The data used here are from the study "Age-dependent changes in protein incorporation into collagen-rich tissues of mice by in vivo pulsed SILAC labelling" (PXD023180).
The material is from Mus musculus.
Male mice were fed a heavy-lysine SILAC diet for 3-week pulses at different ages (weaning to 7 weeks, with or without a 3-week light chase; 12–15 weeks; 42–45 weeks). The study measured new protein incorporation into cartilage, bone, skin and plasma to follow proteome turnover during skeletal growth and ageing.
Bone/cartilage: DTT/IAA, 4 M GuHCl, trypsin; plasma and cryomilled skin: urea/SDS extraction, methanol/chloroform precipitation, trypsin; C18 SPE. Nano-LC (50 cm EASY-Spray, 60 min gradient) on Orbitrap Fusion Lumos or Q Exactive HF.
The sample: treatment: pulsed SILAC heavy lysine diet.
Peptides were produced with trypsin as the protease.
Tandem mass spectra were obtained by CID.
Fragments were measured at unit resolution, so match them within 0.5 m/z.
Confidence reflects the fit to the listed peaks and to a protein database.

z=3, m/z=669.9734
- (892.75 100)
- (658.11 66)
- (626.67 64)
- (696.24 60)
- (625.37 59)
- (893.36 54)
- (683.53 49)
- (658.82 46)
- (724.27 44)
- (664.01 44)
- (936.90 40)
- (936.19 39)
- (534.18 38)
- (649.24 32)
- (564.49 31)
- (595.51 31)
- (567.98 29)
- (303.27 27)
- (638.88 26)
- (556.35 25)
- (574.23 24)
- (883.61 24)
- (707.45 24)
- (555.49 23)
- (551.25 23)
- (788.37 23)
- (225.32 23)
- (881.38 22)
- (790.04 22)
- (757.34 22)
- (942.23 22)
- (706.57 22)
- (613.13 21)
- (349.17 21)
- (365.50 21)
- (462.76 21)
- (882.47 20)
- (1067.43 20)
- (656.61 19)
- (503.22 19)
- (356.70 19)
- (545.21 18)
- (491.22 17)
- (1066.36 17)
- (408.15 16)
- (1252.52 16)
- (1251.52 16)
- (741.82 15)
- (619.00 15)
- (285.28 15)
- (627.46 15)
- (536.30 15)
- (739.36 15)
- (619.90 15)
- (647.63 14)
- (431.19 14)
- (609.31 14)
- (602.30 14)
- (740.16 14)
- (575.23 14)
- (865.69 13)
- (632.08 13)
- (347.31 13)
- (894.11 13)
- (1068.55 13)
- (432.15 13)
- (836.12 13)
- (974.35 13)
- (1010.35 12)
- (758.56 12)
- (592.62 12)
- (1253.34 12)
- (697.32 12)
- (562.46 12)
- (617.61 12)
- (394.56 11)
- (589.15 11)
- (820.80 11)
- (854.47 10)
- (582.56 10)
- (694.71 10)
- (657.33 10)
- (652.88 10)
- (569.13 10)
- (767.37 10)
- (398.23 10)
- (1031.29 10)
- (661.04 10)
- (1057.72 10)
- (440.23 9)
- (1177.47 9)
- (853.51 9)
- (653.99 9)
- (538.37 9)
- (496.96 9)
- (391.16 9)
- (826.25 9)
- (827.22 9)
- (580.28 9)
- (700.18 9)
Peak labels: 303.27 -> y2 +QR | 431.19 -> y3 +Q | 625.37 -> y5 +GH | 696.24 -> y6 +A | 881.38 -> y8 +GQ | 1066.36 -> y10 +GQ | 534.18 -> y10++ | 1251.52 -> y12 +GQ | 626.67 -> y12++ | 694.71 -> y13++ +H | 892.75 -> y18++ | 595.51 -> y18+++ | 936.19 -> y19++ +S | 757.34 -> b8 | 942.23 -> b10 +GQ | 564.49 -> b12++ +GQ | 853.51 -> b18++ | 545.21 -> b6-H2O | 683.53 -> b15-H2O++ | 408.15 -> b5-H2O or b9++ | 664.01 -> p-H2O+++ | 697.32 -> y6 isotope
Peptide: HSGSGHGHGQGQGQAGHQQR
Confidence: very strong, 99%
Other contenders: -
Intensity explained: 35%
Taxon: Mus musculus
Measured neutral mass: 2006.898 Da
Order taken from the database: G3-G7, G9-Q10, G11-Q12, G13-Q14, G16-H17, Q19-R20